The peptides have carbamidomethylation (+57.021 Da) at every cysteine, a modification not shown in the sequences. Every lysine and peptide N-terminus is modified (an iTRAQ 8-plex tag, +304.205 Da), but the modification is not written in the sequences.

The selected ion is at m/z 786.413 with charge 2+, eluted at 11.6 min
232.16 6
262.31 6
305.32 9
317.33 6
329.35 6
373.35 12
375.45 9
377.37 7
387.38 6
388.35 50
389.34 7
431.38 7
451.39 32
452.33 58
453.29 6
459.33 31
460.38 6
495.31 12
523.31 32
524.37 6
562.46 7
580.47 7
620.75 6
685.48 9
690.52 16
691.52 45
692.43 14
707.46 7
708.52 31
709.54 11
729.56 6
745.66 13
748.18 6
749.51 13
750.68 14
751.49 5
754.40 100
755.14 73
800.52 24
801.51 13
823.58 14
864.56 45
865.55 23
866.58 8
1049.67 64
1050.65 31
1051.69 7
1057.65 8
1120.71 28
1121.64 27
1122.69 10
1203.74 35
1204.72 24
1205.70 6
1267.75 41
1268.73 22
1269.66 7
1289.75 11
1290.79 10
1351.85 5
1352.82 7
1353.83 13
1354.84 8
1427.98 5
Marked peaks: 451.39: y1, 580.47: y2, 708.52: y3, 823.58: y4, 1049.67: y6, 1120.71: y7, 452.33: b1, 523.31: b2, 749.51: b4, 864.56: b5, 1121.64: b7, 562.46: y2-H2O, 690.52: y3-H2O, 691.52: y3-NH3, 495.31: a2, 453.29: b1 13C, 524.37: b2 13C, 692.43: y3-NH3 13C, 709.54: y3 13C, 865.55: b5 13C, 1050.65: y6 13C, 1122.69: b7 13C
Possible identities:
* M[Oxidation]APEDQEK - 0.99
Calculated monoisotopic mass: 1570.8122 Da | Intensity explained: 45% | Bonds covered: 6 of 7 | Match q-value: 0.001 | Residues the ladder does not order: P3-E4

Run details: The biological material was derived from Rattus rattus. Recorded for this sample: material: INS-1E insulinoma cells; strain: INS-1E. The protease here was trypsin. MS/MS on LTQ Orbitrap Velos, fragmentation by CID. Fragment m/z values are accurate only to about 0.5.